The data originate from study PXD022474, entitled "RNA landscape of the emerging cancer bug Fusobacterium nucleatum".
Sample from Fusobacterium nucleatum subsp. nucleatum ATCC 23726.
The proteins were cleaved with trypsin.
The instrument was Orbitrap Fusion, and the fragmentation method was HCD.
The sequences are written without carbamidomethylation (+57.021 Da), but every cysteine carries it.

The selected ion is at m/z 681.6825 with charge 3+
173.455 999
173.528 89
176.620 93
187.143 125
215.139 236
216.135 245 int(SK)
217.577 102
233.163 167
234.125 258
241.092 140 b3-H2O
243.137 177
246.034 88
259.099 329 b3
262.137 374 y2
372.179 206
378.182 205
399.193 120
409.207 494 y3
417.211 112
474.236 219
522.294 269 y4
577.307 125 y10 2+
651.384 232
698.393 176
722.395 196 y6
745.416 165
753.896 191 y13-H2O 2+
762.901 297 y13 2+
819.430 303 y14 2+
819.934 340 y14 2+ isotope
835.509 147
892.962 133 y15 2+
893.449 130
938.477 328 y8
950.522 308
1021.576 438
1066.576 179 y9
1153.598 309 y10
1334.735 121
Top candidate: GSNFIEELSKSETVIFDK
Probability correct: 0.99
Modified residues: none; Chemical formula: C91H143N21O32; Monoisotopic mass: 2042.0208 Da; Intensity explained: 46%; Cleavages seen: 10 of 17; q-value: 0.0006; Order not fixed by the main ion series: G1-N3, E6-L8, S11-E12, T13-V14, D17-K18